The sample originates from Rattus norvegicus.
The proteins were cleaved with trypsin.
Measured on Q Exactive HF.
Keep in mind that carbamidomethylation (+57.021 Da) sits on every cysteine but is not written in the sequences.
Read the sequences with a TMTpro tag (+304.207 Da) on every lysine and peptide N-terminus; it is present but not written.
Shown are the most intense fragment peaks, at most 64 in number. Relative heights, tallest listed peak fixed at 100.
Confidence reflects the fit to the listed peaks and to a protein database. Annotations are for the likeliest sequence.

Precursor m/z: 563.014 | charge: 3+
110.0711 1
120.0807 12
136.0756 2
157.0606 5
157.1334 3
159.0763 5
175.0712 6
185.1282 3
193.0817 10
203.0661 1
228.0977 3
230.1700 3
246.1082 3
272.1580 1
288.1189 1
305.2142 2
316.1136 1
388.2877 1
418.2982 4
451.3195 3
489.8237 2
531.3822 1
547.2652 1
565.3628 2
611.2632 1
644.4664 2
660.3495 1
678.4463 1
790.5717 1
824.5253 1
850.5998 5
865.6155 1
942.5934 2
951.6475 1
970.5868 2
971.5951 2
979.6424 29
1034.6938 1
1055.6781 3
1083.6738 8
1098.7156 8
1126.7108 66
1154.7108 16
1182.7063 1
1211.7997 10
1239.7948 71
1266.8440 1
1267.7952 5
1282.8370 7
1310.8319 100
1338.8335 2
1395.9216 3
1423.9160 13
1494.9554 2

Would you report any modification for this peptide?
Nope.

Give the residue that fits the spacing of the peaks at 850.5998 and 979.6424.
Gap: 129.0426 | Match: glutamate (E) | Residue mass: 129.0426

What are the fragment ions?
Imm-F at 120.0807 | int. LA-28 at 157.1334 | int. AS at 159.0763 | y2-18 at 175.0712 | int. LA at 185.1282 | y2 at 193.0817 | y3-18 at 246.1082 | int. LAS at 272.1580 | tag ion at 305.2142 | b1 at 418.2982 | b2 at 850.5998 | a3 at 951.6475 | b3 at 979.6424 | a4 at 1098.7156 | b4 at 1126.7108 | a5 at 1211.7997 | b5 at 1239.7948 | a6 at 1282.8370 | b6 at 1310.8319 | a7 at 1395.9216 | b7 at 1423.9160 | b8 at 1494.9554

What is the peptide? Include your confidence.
{"LKEFLALASS": "99%"}

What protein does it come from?
Nck-associated protein 1 (Nckap1, P55161), residues 1055 to 1064.

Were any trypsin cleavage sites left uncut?
Missed cleavages: 1; C-terminal to K2.